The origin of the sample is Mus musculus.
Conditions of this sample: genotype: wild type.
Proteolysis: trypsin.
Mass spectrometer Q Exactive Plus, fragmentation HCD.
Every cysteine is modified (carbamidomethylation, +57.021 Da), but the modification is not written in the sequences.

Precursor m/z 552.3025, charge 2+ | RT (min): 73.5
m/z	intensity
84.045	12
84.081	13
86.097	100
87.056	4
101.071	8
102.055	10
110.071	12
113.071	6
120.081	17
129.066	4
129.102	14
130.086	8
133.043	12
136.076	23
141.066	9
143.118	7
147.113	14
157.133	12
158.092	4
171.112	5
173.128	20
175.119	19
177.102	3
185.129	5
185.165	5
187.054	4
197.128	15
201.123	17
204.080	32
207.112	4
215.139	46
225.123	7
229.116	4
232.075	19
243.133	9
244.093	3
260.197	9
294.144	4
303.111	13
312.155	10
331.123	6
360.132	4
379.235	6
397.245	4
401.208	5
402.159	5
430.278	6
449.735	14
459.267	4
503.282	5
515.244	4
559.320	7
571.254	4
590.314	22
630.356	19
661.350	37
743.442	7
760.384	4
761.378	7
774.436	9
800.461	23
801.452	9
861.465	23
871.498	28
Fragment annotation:
147.113: y1 +K
260.197: y2 +L
503.282: y4 +NE
590.314: y5 +S
661.350: y6 +A
774.436: y7 +L
861.465: y8 +S
243.133: b2 +EL
129.102: y1-H2O
130.086: y1-NH3
225.123: b2-H2O
312.155: b3-H2O
102.055: a1
215.139: a2
331.123: int(SNE)
402.159: int(ASNE)
84.045: immonium E-H2O
84.081: immonium K-NH3
86.097: immonium L/I
87.056: immonium N
Interpretation: ELSLASNELK, 99%
Mods: none | Precursor error: +3.1 ppm | Cleavages seen: 7 of 9 | From protein: Ribonuclease inhibitor (Rnh1, Q91VI7) | Location: 283-292 | Taxon: Mus musculus | Observed mass: 1102.590 Da | Residues whose order the peaks leave open: E1-L2, N7-E8
Likely also present: CAAGLAELAAR/2 at m/z 551.79, with y1 175.119, b2 232.075, b3 303.111, b4 360.132, y4 430.278, y5 559.320, y6 630.356, y7 743.442, y8 800.461, y9 871.498